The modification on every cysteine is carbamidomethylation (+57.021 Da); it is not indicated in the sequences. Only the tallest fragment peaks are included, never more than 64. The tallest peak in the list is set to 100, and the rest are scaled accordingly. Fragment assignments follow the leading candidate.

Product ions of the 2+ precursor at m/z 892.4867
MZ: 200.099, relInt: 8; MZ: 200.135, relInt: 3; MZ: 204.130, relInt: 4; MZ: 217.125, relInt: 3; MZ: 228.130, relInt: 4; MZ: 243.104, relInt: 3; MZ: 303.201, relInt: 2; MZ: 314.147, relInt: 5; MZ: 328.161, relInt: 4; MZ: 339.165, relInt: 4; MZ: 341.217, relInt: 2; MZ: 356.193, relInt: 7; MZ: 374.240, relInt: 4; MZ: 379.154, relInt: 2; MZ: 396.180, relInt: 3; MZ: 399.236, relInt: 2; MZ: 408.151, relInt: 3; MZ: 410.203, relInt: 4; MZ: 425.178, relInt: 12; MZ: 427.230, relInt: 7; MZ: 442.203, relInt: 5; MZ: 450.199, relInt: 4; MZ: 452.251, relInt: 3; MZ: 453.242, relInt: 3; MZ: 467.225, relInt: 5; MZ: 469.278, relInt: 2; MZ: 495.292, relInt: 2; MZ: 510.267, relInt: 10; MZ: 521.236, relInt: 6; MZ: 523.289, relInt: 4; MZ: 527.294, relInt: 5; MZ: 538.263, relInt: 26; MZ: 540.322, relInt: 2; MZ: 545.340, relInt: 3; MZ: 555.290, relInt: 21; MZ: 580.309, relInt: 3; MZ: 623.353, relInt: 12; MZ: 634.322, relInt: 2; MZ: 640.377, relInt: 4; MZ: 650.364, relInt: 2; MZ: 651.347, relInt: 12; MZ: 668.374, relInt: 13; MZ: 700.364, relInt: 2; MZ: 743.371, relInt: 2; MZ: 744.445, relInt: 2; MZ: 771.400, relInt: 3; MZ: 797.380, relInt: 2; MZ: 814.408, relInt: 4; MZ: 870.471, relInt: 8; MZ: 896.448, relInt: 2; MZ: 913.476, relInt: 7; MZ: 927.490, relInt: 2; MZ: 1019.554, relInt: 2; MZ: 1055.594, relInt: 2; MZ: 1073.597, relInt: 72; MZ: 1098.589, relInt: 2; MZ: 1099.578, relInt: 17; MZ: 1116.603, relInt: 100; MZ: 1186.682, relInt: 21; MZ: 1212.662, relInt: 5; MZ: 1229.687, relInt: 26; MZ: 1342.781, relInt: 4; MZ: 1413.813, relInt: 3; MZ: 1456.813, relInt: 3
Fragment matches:
y_2 +GK	204.130
y_3 +V	303.201
y_4 +A	374.240
y_5 +K(+43.01)	545.340
y_8 +GAA	744.445
y_11 +SST	1019.554
y_12 +P	1116.603
y_13 +I	1229.687
y_14 +I	1342.781
y_15 +N	1456.813
b_3 +GAA	200.099
b_4 +Q	328.161
b_5 +N	442.203
b_6 +I	555.290
b_7 +I	668.374
y_12-18	1098.589
y_12-17	1099.578
y_13-17	1212.662
b_5-17	425.178
b_6-17	538.263
b_7-18	650.364
b_7-17	651.347
a_6	527.294
a_7	640.377
int. NI	228.130
int. QN	243.104
int. AQN	314.147
int. NII	341.217
int. QNI	356.193
int. K(+43.01)AVG	399.236
int. AQNI	427.230
int. QNII	469.278
What it could be:
#1 GAAQNIIPSSTGAAK(+43.01)AVGK (prob. 0.90)
PTMs: carbamylation on K15; Precursor mass error: +0.0 ppm; Share of listed intensity explained: 61%; Bond coverage: 11 of 18; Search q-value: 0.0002; Precursor neutral mass: 1782.959 Da

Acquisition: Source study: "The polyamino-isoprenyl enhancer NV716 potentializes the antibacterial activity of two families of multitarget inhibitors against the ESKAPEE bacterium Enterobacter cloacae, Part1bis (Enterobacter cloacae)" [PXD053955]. The sample was taken from Enterobacter cloacae. Sample details: strain: ATCC 23355; material: cell lysate; extract: streptavidin enrichment of click-labelled proteins. The peptides come from proteins digested with trypsin. Mass spectrometer: Q Exactive Plus. Processing: isotope clusters collapsed and converted to charge 1; other peaks left as measured.